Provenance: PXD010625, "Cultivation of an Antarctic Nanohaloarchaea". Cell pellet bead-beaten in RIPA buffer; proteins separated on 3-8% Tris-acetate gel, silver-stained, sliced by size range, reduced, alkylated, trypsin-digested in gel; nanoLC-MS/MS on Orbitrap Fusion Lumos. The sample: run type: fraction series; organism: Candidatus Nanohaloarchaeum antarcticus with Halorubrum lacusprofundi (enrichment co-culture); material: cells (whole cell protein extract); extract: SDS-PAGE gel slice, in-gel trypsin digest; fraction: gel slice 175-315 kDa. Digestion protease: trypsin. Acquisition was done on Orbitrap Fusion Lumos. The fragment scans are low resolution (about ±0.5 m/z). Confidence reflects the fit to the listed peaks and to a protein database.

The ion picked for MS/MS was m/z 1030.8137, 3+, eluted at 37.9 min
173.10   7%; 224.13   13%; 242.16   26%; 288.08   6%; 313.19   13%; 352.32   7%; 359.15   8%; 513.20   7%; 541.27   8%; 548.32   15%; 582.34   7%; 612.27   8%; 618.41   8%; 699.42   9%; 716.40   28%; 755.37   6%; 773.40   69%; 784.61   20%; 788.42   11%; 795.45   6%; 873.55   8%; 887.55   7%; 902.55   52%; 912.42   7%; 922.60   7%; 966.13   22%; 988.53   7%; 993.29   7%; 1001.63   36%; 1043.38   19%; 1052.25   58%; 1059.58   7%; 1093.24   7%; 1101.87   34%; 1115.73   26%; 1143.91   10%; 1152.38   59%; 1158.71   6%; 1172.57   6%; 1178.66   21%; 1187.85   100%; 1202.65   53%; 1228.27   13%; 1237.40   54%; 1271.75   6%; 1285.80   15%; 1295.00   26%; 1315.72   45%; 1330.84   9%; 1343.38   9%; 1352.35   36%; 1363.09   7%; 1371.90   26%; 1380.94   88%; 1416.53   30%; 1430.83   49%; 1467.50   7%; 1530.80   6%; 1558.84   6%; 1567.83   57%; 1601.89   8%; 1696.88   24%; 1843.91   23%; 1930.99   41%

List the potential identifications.
GTTAGDDVATVTASFEHDLSNVEGPAGTTNR
Assignment confidence: 0.99

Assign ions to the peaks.
b3-H2O at 242.16 | b4-H2O at 313.19 | b8^2 or y7^2 at 359.15 | y5 at 548.32 | b7 at 618.41 | b8-H2O or y7-NH3 at 699.42 | y7 at 716.40 | y8-H2O at 755.37 | y8 at 773.40 | y15^2 at 784.61 | b9 at 788.42 | y9 at 902.55 | y17^2 at 922.60 | y18^2 at 966.13 | y10 or y19^2 at 1001.63 | y20-H2O^2 or y20-NH3^2 at 1043.38 | y20^2 at 1052.25 | y21^2 at 1101.87 | y11 at 1115.73 | y22^2 at 1152.38 | y23-H2O^2 at 1178.66 | y23^2 at 1187.85 | y12 at 1202.65 | y24^2 at 1237.40 | y25-H2O^2 at 1285.80 | y25^2 at 1295.00 | y13 at 1315.72 | y26-H2O^2 at 1343.38 | y26^2 at 1352.35 | y27-H2O^2 at 1371.90 | y27^2 at 1380.94 | y28^2 at 1416.53 | y14 at 1430.83 | y15 at 1567.83 | y16 at 1696.88 | y17 at 1843.91 | y18 at 1930.99

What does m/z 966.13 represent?
m/z 966.13 is y18^2: the last 18 residues (SFEHDLSNVEGPAGTTNR), charge 2+.

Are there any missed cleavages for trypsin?
There are none.